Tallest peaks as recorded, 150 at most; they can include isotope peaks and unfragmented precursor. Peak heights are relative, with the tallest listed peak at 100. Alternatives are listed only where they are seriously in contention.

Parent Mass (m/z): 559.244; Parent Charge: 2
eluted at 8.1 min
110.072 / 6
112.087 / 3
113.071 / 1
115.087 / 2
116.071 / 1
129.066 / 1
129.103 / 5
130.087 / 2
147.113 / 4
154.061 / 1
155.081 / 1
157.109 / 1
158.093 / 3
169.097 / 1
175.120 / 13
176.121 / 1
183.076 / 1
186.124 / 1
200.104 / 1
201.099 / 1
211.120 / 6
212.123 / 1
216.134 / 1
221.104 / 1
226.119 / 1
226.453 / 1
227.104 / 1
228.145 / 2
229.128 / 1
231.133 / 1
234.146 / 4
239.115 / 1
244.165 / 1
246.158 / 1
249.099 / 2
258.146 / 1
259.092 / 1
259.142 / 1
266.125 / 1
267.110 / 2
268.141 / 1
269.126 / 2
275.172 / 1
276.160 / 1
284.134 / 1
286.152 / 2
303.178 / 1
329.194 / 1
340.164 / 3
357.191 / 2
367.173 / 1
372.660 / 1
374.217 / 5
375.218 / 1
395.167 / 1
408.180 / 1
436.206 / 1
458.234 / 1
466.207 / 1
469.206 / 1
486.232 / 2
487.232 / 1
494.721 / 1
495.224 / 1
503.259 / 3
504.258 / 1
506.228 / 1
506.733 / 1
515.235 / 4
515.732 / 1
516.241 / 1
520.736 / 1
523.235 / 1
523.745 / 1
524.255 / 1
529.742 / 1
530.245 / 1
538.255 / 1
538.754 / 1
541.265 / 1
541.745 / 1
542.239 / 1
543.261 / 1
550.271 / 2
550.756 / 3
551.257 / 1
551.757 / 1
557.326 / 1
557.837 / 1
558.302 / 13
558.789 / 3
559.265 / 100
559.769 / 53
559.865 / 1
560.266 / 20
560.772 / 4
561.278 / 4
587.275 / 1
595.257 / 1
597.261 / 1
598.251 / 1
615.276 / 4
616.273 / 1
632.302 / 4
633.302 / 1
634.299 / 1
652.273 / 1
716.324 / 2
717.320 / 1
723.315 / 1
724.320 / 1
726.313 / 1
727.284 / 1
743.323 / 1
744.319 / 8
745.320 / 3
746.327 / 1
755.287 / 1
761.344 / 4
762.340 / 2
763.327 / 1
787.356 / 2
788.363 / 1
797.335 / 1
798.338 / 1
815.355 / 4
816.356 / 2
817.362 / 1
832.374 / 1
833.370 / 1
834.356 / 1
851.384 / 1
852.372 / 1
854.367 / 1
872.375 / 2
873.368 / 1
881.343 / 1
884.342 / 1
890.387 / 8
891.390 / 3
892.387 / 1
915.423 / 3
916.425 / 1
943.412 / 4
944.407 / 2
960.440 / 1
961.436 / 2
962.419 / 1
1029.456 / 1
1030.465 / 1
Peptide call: [Acetyl]-SHQAESSDSK (good, 90%)
Modifications: acetylation on the N-terminus
Molecular formula: C43H68N14O21
Bonds covered: 8 of 9
Observed mass: 1116.473 Da
Matched peaks: 110.072 = Imm-H, 129.103 = y_1-H2O+, 130.087 = y_1-NH3+, 147.113 = y_1+, 216.134 = y_2-H2O+, 234.146 = y_2+, 239.115 = a_2+, 249.099 = b_2-H2O+, 267.110 = b_2+, 367.173 = a_3+, 395.167 = b_3+, 436.206 = y_4+, 466.207 = b_4+, 494.721 = y_9++, 495.224 = y_9++ isotope, 523.235 = y_5+, 595.257 = b_5+, 652.273 = y_6+, 723.315 = y_7+, 724.320 = y_7+ isotope, 834.356 = y_8-NH3+, 851.384 = y_8+, 884.342 = b_8+
Likely co-fragmented peptide: AREEEEAQR (2+, m/z 559.27): 175.120 = y_1+, 228.145 = b_2+, 303.178 = y_2+, 357.191 = b_3+, 374.217 = y_3+, 486.232 = b_4+, 503.259 = y_4+, 615.276 = b_5+, 632.302 = y_5+, 744.319 = b_6+, 761.344 = y_6+, 815.355 = b_7+, 890.387 = y_7+, 943.412 = b_8+

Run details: Digestion protease: trypsin. Fragmentation method: HCD.